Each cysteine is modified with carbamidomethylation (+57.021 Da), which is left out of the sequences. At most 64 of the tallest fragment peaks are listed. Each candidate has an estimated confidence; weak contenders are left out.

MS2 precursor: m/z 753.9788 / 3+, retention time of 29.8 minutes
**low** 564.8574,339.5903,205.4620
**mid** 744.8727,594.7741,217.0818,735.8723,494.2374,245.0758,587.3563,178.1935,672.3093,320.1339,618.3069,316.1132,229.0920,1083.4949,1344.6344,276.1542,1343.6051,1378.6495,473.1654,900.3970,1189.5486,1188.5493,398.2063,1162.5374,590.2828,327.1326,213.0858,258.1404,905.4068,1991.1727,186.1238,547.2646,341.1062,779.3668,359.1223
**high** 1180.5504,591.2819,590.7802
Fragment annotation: {"276.1542": "y2", "547.2646": "y5", "618.3069": "y6", "1083.4949": "y10", "1180.5504": "y11", "590.7802": "y11++", "1343.6051": "y12", "672.3093": "y12++", "245.0758": "b2", "359.1223": "b3", "473.1654": "b4", "258.1404": "y2-H2O", "1162.5374": "y11-H2O", "341.1062": "b3-H2O", "217.0818": "a2", "213.0858": "PD internal", "229.0920": "NN internal", "316.1132": "EDA internal", "591.2819": "y11++ M+1"}
Potential peptides: {"DENNEEDAYPDNVHAAAEEK": 0.90}
PTMs: none
Chemical formula: C92H134N26O41
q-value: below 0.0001
Protein match: Cationic amino acid transporter 2 (SLC7A2, P52569)
Taxon: Homo sapiens
Order not fixed by the main ion series: D1-E2, E5-A8, D11-H14, A16-E18, E19-K20

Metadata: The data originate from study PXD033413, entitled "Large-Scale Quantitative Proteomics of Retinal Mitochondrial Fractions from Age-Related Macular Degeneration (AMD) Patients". The sample comes from Homo sapiens. The sample: material: retinal pigment epithelium, organelle-enriched fraction; clinical group: no AMD (Minnesota Grading System stage 1). Proteins were proteolysed with trypsin. Instrument for these spectra: Orbitrap Fusion Lumos.